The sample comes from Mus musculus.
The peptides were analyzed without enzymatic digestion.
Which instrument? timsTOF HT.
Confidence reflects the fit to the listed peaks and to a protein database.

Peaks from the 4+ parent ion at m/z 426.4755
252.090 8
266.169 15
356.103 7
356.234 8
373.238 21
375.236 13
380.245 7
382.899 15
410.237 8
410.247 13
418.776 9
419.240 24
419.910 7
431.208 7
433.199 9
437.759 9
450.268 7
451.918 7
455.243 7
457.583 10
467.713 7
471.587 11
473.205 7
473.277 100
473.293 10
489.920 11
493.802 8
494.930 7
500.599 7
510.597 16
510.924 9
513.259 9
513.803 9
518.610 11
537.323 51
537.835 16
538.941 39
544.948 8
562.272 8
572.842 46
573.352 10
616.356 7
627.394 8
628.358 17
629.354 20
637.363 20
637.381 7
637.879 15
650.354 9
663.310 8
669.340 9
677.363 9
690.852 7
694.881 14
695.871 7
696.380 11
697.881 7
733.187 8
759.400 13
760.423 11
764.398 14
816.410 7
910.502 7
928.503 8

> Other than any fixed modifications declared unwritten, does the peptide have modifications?
Modifications to report: none.

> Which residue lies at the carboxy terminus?
Arginine, i.e. R.

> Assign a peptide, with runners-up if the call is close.
ANEDEAKAETIRSLR
Conf.: secure

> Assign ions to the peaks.
y(4) 2+ at 266.17, y(6) 2+ at 373.24, y(3) at 375.24, y(7) 2+ at 437.76, y(8) 2+ at 473.28, y(9) 2+ at 537.32, y(10) 2+ at 572.84, y(5)-NH3 at 627.39, y(11)-H2O 2+ at 628.36, y(11) 2+ at 637.36, y(12) 2+ at 694.88, y(13) 2+ at 759.40, y(14) 2+ at 816.41

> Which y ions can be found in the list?
y3, y4, y6, y7, y8, y9, y10, y11, y12, y13 and y14.

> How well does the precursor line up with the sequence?
Since the calculated m/z is 426.4734, the error works out to +4.9 ppm.

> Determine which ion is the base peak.
m/z 473.277 is assigned as y(8) 2+, that is, the last 8 residues (AETIRSLR), charge 2+.

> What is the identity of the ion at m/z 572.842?
m/z 572.842 is y(10) 2+: the last 10 residues (AKAETIRSLR), charge 2+.